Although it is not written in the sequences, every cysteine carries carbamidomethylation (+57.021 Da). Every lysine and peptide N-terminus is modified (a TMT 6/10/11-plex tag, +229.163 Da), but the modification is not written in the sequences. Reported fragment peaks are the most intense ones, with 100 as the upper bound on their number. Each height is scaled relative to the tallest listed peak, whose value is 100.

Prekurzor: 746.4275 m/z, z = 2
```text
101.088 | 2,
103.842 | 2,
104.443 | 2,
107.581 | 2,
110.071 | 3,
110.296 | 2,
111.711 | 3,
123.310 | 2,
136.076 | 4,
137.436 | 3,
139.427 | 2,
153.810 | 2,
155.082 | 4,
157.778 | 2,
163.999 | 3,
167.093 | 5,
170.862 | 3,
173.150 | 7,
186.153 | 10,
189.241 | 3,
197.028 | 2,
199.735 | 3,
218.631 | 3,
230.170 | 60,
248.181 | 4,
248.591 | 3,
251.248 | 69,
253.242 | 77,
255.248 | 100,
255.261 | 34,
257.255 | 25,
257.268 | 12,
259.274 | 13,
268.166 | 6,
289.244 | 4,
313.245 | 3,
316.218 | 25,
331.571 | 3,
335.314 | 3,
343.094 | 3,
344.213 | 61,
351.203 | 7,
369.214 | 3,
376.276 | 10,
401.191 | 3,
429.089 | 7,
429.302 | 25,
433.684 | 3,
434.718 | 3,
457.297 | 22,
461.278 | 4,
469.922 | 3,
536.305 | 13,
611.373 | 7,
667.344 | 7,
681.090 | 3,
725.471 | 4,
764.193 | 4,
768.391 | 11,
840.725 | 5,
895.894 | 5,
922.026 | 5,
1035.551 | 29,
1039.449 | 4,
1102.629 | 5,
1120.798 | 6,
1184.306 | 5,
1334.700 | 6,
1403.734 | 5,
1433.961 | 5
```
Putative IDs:
#1 NLPGLTMCK - 99%
Elemental formula: C59[13C]8H116N14[15N]2O17S2
Backbone bonds with an ion: 7 of 8
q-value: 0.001
Protein match: ferroxidase (A0A3Q2CWC1)
Protein's organism: Cyprinodon variegatus
Residues whose order the peaks leave open: P3-G4
Peak identities:
230.170,whole tag
268.166,LPG internal
316.218,a1
344.213,b1
369.214,PGLT internal
376.276,y1
429.302,a2
457.297,b2
536.305,y2
611.373,b4
667.344,y3
768.391,y4
1035.551,y7

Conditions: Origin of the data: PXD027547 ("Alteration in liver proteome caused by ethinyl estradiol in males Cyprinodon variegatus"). The analysed material came from Cyprinodon variegatus. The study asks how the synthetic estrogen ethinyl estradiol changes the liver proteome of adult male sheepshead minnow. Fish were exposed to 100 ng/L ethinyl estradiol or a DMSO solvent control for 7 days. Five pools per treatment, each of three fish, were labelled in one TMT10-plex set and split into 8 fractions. Sample conditions: run type: fraction series; material: liver; sex: male; TMT mix: 5 ethinyl estradiol 100 ng/L pools and 5 solvent control (DMSO) pools; time: 7 days exposure. Enzyme: trypsin. Measured on LTQ Orbitrap Elite.